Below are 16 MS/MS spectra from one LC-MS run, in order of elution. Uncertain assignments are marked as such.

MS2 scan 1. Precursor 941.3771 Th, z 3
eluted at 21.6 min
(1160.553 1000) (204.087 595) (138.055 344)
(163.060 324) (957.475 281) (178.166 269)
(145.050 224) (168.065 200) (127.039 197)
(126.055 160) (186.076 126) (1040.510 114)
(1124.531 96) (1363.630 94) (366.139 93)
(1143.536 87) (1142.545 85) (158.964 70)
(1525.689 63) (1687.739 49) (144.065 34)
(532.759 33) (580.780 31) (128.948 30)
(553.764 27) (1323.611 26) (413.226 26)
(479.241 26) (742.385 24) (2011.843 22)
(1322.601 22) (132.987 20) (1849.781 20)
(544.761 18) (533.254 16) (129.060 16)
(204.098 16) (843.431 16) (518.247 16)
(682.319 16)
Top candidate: N(HexNAc2Hex9)TSLEHTR
Match confidence: probable, 90%
Other possibilities: -
Calculated mass: 2821.1017 Da; Source protein: Protein disulfide-isomerase TMX3 (Tmx3, Q8BXZ1); Position in protein: 261-268
Explained peaks: HexNAc fragment oxonium at 138.06, HexNAc fragment oxonium at 144.07, HexNAc-2H2O oxonium at 168.07, HexNAc-H2O oxonium at 186.08, HexNAc oxonium at 204.09, HexHexNAc oxonium at 366.14, y3 at 413.23, Y0(2+) at 479.24, Y1(2+) at 580.78, b6 at 682.32, y6 at 742.39, y7 at 843.43, Y0 at 957.48, Y1 at 1160.55, Y2 at 1363.63, Y3 at 1525.69, Y4 at 1687.74, Y5 at 1849.78

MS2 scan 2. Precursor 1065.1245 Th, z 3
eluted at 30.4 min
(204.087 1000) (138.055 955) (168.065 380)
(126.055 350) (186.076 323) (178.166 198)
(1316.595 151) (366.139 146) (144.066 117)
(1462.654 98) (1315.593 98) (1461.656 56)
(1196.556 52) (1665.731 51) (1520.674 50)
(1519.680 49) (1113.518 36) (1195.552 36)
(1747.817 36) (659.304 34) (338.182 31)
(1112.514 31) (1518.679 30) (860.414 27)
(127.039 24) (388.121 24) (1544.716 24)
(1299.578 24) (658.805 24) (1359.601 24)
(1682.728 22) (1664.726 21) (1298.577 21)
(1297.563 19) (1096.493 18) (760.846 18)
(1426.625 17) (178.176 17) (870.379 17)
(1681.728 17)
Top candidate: none found

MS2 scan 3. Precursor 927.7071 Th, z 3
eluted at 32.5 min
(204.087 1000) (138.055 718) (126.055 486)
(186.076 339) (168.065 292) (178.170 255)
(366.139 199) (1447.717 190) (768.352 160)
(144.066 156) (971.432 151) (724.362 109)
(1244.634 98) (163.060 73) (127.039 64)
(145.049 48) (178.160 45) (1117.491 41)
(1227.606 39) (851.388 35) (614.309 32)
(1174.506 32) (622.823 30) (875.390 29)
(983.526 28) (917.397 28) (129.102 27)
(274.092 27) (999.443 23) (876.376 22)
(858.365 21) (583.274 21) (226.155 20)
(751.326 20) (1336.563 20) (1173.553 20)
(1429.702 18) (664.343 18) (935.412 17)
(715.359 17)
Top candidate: not identified

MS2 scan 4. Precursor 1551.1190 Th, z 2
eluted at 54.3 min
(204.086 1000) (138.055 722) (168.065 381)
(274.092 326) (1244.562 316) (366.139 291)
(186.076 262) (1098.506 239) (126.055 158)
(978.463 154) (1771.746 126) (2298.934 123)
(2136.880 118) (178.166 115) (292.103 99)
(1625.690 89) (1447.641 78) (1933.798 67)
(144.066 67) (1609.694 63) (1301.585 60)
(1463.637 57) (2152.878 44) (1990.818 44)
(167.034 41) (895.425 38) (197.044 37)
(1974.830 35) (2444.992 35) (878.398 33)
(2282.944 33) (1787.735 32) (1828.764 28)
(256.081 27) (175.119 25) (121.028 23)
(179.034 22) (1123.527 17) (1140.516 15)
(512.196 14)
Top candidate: no peptide assigned

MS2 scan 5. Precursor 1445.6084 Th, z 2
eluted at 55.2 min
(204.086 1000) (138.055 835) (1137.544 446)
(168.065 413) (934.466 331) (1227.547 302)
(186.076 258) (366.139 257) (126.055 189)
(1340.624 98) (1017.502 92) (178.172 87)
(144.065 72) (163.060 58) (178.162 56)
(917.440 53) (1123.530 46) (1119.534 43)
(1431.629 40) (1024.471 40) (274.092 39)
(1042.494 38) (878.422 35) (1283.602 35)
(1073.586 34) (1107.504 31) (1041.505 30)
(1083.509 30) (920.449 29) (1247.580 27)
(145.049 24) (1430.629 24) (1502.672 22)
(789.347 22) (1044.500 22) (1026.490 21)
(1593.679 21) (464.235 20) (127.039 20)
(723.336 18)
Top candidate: unknown

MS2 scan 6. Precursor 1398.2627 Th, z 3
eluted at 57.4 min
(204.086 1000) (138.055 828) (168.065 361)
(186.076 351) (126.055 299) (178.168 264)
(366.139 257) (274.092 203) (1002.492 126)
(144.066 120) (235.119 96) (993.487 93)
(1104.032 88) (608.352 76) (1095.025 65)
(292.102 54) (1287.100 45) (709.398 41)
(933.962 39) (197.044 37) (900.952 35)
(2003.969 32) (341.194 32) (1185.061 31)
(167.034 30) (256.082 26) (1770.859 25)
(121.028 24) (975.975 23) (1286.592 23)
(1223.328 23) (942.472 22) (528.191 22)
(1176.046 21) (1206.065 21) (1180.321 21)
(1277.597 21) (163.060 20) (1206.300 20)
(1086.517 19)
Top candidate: HPSDN(HexNAc5Hex4Fuc1NeuAc2)NTNLVTPAVGHK
Match confidence: probable, 90%
Other possibilities: -
Calculated mass: 4191.7484 Da
Explained peaks: HexNAc fragment oxonium at 138.06, HexNAc fragment oxonium at 144.07, HexNAc-2H2O oxonium at 168.07, HexNAc-H2O oxonium at 186.08, HexNAc oxonium at 204.09, b2 at 235.12, NeuAc-H2O oxonium at 274.09, NeuAc oxonium at 292.10, y3 at 341.19, HexHexNAc oxonium at 366.14, Hex2HexNAc oxonium at 528.19, y6 at 608.35, y7 at 709.40, Y0(2+) at 900.95, Y1(2+) at 1002.49, Y2(2+) at 1104.03, Y3(2+) at 1185.06, Y1 at 2003.97

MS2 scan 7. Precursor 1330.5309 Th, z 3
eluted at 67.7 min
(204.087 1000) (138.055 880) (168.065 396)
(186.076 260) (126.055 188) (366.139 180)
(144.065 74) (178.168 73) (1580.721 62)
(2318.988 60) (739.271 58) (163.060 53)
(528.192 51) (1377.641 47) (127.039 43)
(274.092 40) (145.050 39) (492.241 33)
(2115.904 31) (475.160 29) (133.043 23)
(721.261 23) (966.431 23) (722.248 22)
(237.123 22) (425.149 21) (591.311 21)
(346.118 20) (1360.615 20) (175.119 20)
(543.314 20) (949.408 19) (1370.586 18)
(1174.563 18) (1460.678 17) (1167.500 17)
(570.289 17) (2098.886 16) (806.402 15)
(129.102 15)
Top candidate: TYC(cam)ANEPLSN(HexNAc4Hex6NeuAc1)C(cam)SQVNR as its M+1 isotope
Match confidence: probable, 90%
Other possibilities: -
Calculated mass: 3987.5502 Da
Explained peaks: imm. C(cam) at 133.04, HexNAc fragment oxonium at 138.06, HexNAc fragment oxonium at 144.07, HexNAc-2H2O oxonium at 168.07, y1 at 175.12, HexNAc-H2O oxonium at 186.08, HexNAc oxonium at 204.09, a2 at 237.12, NeuAc-H2O oxonium at 274.09, internal-C(cam)AN at 346.12, HexHexNAc oxonium at 366.14, b3 at 425.15, internal-C(cam)ANE at 475.16, Hex2HexNAc oxonium at 528.19, b6-H2O at 721.26, b6-NH3 at 722.25, b6 at 739.27, b8 at 949.41, y10 at 1174.56, Y1 at 2115.90, Y2 at 2318.99

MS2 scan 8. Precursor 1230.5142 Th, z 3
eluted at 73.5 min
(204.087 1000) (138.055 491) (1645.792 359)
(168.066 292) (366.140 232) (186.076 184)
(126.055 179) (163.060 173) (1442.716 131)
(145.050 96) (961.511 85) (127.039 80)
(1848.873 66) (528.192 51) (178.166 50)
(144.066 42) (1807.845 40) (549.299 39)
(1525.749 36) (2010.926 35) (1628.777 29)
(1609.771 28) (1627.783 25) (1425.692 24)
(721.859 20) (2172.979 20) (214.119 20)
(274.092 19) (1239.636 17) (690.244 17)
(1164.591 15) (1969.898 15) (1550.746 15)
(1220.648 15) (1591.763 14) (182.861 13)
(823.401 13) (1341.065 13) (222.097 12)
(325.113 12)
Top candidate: NVSYNISSTVR with an N-glycan of about 2450 Da, composition not settled
Match confidence: probable, 90%
Other possibilities: -
Explained peaks: HexNAc fragment oxonium at 138.06, HexNAc fragment oxonium at 144.07, HexNAc-2H2O oxonium at 168.07, HexNAc-H2O oxonium at 186.08, HexNAc oxonium at 204.09, b2 at 214.12, NeuAc-H2O oxonium at 274.09, HexHexNAc oxonium at 366.14, Hex2HexNAc oxonium at 528.19, y5 at 549.30, Y1(2+) at 721.86, Y2(2+) at 823.40, Y0 at 1239.64, Y1 at 1442.72, Y2 at 1645.79, Y3 at 1807.85, Y4 at 1969.90

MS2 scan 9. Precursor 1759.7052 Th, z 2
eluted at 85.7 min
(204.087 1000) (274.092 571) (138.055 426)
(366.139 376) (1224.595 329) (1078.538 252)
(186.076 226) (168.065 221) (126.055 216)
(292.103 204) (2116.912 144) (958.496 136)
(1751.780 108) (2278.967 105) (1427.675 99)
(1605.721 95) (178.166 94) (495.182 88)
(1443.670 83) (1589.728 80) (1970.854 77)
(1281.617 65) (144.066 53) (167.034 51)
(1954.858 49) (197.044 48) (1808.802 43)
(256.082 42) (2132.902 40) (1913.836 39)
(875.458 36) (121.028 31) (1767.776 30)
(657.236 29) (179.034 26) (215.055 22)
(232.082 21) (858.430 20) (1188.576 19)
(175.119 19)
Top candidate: no reliable match

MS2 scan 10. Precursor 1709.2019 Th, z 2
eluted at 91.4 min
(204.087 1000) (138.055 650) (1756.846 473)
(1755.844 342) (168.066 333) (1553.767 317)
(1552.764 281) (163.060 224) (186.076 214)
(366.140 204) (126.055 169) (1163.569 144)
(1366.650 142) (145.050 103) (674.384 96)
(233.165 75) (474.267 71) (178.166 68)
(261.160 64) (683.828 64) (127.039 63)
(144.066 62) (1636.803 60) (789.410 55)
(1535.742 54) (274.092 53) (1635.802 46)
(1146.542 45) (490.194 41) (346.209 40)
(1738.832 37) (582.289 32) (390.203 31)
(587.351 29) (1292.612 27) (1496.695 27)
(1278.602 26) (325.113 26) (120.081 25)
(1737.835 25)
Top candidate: FLEPYNDSIQAQK with an N-glycan of about 1865 Da, composition not settled
Match confidence: probable, 90%
Other possibilities: -
Explained peaks: imm. F at 120.08, HexNAc fragment oxonium at 138.06, HexNAc fragment oxonium at 144.07, HexNAc-2H2O oxonium at 168.07, HexNAc-H2O oxonium at 186.08, HexNAc oxonium at 204.09, a2 at 233.17, b2 at 261.16, y3 at 346.21, HexHexNAc oxonium at 366.14, b3 at 390.20, y4 at 474.27, internal-PYND at 490.19, y10(2+) at 582.29, y5 at 587.35, y6 at 674.38, y7 at 789.41, y10-NH3 at 1146.54, y10 at 1163.57, b11 at 1278.60, y11 at 1292.61, Y0 at 1552.76, Y0 iso1 at 1553.77, Y1 at 1755.84, Y1 iso1 at 1756.85

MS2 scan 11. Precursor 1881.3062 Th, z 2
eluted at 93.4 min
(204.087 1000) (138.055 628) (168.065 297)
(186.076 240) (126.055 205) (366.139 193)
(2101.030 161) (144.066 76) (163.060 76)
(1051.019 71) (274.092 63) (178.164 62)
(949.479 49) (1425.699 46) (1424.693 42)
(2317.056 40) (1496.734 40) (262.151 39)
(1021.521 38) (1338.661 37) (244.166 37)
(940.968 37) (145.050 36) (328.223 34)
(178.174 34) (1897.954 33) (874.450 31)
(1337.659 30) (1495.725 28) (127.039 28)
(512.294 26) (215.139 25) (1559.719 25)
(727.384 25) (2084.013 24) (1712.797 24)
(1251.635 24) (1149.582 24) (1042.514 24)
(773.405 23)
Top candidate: no reliable match

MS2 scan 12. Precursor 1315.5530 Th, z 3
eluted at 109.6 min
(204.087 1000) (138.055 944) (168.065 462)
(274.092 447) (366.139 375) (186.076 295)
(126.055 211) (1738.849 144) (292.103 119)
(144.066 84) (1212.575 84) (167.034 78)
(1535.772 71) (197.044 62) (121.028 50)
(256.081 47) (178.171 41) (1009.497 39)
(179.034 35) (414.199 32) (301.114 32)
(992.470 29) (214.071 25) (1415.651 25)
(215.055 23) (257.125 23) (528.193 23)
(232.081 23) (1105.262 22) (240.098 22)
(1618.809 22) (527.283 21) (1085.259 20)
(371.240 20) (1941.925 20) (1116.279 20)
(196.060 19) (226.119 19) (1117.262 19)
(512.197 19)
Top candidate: DGQLLPSSNYSNIK plus an N-glycan near 2409 Da; its composition is open
Match confidence: probable, 90%
Other possibilities: -
Explained peaks: HexNAc fragment oxonium at 138.06, HexNAc fragment oxonium at 144.07, HexNAc-2H2O oxonium at 168.07, HexNAc-H2O oxonium at 186.08, HexNAc oxonium at 204.09, NeuAc-H2O oxonium at 274.09, NeuAc oxonium at 292.10, b3 at 301.11, HexHexNAc oxonium at 366.14, b4 at 414.20, HexHexNAcFuc oxonium at 512.20, b5 at 527.28, Hex2HexNAc oxonium at 528.19, y9-NH3 at 992.47, y9 at 1009.50, Y0 at 1535.77, Y1 at 1738.85, Y2 at 1941.93

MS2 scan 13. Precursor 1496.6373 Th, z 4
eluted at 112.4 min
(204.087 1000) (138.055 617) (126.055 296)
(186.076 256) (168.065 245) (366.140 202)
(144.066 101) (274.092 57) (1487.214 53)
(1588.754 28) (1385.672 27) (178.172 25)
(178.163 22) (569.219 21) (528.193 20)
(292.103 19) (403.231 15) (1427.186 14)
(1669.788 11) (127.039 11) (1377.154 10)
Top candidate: unassigned

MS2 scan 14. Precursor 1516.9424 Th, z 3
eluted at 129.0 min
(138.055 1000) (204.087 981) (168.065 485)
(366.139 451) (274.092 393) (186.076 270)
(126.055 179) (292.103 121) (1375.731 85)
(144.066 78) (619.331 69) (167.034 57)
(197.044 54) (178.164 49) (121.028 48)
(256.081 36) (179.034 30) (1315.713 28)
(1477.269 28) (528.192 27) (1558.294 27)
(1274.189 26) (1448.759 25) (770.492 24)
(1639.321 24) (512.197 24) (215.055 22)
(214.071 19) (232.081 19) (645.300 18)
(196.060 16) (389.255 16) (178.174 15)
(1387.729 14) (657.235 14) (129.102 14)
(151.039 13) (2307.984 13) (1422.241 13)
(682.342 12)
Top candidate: unknown

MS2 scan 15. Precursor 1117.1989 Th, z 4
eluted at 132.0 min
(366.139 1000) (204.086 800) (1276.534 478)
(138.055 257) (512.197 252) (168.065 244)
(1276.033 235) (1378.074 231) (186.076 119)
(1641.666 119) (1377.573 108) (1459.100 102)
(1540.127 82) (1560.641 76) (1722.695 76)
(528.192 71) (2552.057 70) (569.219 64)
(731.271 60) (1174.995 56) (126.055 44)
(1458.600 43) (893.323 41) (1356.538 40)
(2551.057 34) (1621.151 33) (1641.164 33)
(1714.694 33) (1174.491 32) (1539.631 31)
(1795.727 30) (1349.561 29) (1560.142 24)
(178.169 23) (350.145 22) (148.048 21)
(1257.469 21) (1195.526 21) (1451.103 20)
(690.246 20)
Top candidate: no reliable match

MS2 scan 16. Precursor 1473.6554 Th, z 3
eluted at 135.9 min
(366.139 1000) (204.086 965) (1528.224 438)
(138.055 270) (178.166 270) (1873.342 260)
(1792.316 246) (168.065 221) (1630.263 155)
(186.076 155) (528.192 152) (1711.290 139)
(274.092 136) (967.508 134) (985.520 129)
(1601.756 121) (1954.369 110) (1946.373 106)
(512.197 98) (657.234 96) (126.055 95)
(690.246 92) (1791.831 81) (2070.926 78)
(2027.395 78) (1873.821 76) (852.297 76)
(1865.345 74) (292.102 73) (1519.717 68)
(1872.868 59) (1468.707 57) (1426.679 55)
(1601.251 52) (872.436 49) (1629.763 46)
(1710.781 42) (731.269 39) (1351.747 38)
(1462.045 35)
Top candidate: no peptide assigned

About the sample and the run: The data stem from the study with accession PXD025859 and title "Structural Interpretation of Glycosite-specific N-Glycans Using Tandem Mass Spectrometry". Experimental condition: organism: Mus musculus; material: brain; treatment: untreated; extract: C18 desalting, MAX then HILIC glycopeptide enrichment. enzyme=trypsin. How were the spectra acquired? On Orbitrap Fusion Lumos, using HCD.